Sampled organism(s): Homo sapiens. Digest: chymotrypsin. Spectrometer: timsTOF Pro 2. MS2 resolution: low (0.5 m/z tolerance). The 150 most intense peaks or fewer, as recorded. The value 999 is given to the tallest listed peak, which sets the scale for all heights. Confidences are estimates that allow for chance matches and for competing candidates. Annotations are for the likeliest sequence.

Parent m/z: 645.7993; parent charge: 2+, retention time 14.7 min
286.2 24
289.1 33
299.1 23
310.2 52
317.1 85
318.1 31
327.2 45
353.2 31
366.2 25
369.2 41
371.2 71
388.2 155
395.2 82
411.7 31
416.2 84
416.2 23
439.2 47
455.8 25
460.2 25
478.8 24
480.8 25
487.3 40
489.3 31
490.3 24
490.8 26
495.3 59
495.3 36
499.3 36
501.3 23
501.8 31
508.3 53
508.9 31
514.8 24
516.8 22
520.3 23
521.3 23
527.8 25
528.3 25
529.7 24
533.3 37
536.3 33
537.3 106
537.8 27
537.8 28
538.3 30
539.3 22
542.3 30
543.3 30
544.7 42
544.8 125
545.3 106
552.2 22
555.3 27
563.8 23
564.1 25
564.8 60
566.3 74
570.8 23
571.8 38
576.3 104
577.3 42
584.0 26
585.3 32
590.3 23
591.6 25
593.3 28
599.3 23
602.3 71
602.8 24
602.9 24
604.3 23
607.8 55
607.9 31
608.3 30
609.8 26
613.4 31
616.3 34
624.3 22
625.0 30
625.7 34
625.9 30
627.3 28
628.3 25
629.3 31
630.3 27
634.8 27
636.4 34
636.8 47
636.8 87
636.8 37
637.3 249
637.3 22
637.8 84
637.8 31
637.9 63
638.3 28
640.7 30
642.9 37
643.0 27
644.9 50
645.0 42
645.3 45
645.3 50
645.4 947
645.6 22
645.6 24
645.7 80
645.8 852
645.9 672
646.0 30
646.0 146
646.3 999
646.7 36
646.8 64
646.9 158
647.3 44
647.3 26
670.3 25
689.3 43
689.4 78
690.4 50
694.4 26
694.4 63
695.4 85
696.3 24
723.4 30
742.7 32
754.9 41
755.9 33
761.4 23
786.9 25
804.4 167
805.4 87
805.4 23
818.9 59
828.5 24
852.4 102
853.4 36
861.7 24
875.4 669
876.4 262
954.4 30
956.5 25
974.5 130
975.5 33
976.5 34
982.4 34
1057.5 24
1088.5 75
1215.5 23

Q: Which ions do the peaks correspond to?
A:
ion	m/z
y2	310.2
y3	439.2
y4	576.3
y5	689.4
y6	804.4
y7	875.4
y8	974.5
y9	1088.5
y9²⁺	544.8
b3	317.1
b4	416.2
b5	487.3
b8	852.4
y8-H2O	956.5
b3-H2O	299.1
a3	289.1
a4	388.2
prec-H2O²⁺	636.8
y4 13C	577.3
y6 13C	805.4
b8 13C	853.4
y7 13C	876.4
y8 13C	975.5

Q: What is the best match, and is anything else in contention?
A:
1. SDNVADLHEKY (99%)